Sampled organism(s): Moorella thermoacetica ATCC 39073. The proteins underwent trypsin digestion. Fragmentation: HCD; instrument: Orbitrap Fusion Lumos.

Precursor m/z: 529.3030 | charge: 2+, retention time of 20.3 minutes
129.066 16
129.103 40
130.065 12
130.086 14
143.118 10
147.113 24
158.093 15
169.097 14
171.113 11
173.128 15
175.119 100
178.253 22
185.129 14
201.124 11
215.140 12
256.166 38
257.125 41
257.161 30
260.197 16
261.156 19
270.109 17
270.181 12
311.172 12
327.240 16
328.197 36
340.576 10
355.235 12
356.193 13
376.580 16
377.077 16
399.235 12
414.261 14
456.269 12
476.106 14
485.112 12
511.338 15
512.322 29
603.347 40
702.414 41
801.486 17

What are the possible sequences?
GAQVVGATINK [99%]

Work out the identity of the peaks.
b2 129.066
y1-H2O 129.103
y1-NH3 130.086
y1 147.113
int(VVG) 256.166
b3 257.125
y2 261.156
a4 328.197
b4 356.193
y9-H2O²⁺ 456.269
y6 603.347
y7 702.414
y8 801.486

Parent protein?
Copper-exporting P-type ATPase (Moth_1994, Q2RGZ9), residues 369 to 379; number of other genes with the same peptide: 2.

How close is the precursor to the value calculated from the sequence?
Referenced to the computed m/z of 529.3037, the error is -1.2 ppm.

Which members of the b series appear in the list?
b2, b3 and b4.

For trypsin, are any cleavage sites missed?
It has none.